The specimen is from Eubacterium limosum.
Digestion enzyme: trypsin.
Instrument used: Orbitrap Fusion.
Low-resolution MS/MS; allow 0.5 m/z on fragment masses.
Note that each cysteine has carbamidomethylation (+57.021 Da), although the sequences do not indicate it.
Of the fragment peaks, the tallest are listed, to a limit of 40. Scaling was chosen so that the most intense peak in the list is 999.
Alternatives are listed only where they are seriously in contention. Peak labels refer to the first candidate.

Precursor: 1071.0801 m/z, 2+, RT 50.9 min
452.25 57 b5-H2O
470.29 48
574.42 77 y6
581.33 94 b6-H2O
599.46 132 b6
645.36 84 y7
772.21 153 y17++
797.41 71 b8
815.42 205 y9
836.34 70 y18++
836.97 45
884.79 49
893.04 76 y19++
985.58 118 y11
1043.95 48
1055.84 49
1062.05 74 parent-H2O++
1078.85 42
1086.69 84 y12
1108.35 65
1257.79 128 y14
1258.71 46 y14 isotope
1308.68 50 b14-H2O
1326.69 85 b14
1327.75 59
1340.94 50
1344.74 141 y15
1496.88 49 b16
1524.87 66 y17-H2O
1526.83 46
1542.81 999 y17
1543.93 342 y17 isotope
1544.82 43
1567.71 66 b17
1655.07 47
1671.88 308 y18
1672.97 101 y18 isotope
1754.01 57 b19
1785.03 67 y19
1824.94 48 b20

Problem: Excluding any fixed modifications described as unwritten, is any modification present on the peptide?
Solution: The answer is no.

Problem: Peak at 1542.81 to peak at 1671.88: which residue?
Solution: Difference 129.07, in line with glutamate (E) (residue mass 129.04).

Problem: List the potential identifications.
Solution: GSVIIEPTSGNTGIGLASVAAAR
Conf.: 0.99

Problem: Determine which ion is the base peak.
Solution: The ion y17 accounts for m/z 1542.81: the last 17 residues (PTSGNTGIGLASVAAAR), charge 1+.